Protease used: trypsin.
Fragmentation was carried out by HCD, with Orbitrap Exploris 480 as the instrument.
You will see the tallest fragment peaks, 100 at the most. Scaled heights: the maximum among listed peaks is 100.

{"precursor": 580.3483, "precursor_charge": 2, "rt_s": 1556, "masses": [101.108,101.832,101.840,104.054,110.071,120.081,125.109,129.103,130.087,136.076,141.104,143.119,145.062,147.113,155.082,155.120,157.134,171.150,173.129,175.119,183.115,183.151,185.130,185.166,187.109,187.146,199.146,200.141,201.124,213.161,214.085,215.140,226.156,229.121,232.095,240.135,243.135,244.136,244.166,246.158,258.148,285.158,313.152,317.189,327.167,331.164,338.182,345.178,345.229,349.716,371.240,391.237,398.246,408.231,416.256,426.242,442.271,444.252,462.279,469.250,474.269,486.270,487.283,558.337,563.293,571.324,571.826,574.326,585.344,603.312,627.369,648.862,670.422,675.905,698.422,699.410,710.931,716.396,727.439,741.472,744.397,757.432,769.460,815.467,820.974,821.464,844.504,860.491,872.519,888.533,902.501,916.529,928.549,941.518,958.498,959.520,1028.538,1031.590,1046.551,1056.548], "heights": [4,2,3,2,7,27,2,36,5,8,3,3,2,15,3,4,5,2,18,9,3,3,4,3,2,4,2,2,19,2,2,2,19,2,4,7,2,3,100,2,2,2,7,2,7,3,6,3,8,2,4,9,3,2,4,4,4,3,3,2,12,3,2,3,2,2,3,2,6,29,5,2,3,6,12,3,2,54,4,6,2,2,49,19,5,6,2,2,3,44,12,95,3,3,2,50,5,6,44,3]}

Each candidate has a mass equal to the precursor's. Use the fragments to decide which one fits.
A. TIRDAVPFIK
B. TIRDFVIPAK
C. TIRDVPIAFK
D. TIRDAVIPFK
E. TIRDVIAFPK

E, i.e. TIRDVIAFPK. Ion types: b and y; matched: 4 for A, 4 for B, 6 for C, 6 for D and 12 for E.

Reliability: 99%
Matched peaks:
101.108,immonium K
120.081,immonium F
129.103,y1-H2O
130.087,y1-NH3
147.113,y1
187.146,a2
215.140,b2
226.156,y2-H2O
244.166,y2
349.716,b6++
371.240,b3
391.237,y3
462.279,y4
486.270,b4
558.337,y5-NH3
585.344,b5
698.422,b6
769.460,b7
888.533,a8
916.529,b8